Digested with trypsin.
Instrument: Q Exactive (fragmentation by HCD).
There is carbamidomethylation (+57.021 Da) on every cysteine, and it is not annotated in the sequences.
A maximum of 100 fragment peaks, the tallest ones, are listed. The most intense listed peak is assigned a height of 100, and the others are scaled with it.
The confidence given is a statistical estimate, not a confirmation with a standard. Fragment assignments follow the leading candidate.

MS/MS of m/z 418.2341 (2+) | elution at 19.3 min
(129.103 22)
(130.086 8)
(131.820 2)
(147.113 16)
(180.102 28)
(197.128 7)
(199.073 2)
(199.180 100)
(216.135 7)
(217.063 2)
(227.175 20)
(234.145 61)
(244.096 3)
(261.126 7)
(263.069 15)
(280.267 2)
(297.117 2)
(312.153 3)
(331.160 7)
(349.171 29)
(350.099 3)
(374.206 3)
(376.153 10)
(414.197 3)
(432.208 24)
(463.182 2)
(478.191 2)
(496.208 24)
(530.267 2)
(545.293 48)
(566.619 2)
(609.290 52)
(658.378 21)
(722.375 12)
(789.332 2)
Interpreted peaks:
147.113	y1
234.145	y2
349.171	y3
496.208	y4
609.290	y5
722.375	y6
227.175	b2
129.103	y1-H2O
130.086	y1-NH3
216.135	y2-H2O
331.160	y3-H2O
432.208	y4-CH4SO
478.191	y4-H2O
545.293	y5-CH4SO
658.378	y6-CH4SO
199.180	a2
261.126	internal IM(+15.99)
263.069	internal M(+15.99)D
350.099	internal M(+15.99)DS
376.153	internal IM(+15.99)D
463.182	internal IM(+15.99)DS
Leading candidate: IIIM(+15.99)DSK 99%
Modifications: oxidation on M4
Precursor error: +1.9 ppm
Share of listed intensity explained: 89%
Bonds covered: 6 of 6
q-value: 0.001
Order not fixed by the main ion series: none